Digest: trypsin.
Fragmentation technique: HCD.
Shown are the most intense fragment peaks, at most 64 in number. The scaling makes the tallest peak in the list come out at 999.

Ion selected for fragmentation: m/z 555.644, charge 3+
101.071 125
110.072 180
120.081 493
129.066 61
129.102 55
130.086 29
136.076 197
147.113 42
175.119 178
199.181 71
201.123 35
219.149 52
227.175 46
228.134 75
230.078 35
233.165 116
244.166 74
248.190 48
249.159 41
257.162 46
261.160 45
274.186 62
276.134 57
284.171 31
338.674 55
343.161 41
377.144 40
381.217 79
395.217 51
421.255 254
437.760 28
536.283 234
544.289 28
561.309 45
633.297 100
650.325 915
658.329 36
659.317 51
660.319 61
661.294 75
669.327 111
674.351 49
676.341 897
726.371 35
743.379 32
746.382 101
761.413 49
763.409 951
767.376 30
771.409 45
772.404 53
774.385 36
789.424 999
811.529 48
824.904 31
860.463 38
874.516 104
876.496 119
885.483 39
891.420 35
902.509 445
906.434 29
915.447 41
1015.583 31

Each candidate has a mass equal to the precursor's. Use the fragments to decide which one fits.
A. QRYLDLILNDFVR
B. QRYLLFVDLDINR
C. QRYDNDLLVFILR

The answer is A, QRYLDLILNDFVR.

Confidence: 99%
Fragment assignments:
a1	101.07
imm F	120.08
imm Y	136.08
y1	175.12
internal-LI-CO	199.18
internal-LI	227.18
internal-LN	228.13
internal-ND	230.08
y2-NH3	257.16
y2	274.19
b5 2+	338.67
internal-LND	343.16
internal-NDF	377.14
b6 2+	395.22
y3	421.26
y4	536.28
b4-NH3	544.29
b4	561.31
y5-NH3	633.30
y5	650.33
b5-H2O	658.33
b5-NH3	659.32
b5	676.34
y6-NH3	746.38
y6	763.41
b6-H2O	771.41
b6-NH3	772.40
b6	789.42
a7	874.52
y7	876.50
b7-NH3	885.48
b7	902.51
b8	1015.58